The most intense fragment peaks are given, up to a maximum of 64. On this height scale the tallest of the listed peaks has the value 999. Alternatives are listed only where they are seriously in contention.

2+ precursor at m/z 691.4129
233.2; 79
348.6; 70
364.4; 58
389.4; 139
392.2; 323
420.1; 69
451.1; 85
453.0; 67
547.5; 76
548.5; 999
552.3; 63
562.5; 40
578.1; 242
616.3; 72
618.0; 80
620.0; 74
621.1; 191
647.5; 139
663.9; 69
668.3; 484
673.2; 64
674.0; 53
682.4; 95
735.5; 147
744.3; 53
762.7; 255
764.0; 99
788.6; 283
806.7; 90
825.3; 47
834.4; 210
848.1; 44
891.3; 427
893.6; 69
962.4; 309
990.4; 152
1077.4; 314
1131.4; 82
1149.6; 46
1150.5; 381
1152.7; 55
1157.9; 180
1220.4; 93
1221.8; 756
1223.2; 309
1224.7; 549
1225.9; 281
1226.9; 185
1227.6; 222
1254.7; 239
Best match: [+304.2071]-SVES[+27.9949]VPK[+304.2071], good
Chemical formula: C49[13C]14H106N10[15N]4O19
Calculated mass: 1380.8110 Da
Mass error: +0.2 ppm
Intensity explained: 31%
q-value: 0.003
Protein match: Alcohol dehydrogenase class-3 (Adh5, P28474)
Protein positions: 324-330
Protein's organism: Mus musculus
Measured neutral mass: 1380.811 Da
Residues the ladder does not order: none
Fragment ions: 364.4 is a1, 392.2 is b1, 451.1 is y1, 548.5 is y2, 647.5 is y3, 682.4 is parent-H2O++, 735.5 is b4, 744.3 is y4-H2O, 762.7 is y4, 834.4 is b5, 891.3 is y5, 990.4 is y6

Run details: Organism of origin: Mus musculus. Conditions of this sample: material: liver; mixed channels: liver from 8 mouse strains (129S1/SvImJ, A/J, C57BL/6J, CAST/EiJ, NOD/ShiLtJ, NZO/HlLtJ, PWK/PhJ, WSB/EiJ). Protein cleavage by trypsin. Fragmentation by CID; spectra measured on Orbitrap Eclipse. Fragments were measured at unit resolution, so match them within 0.5 m/z.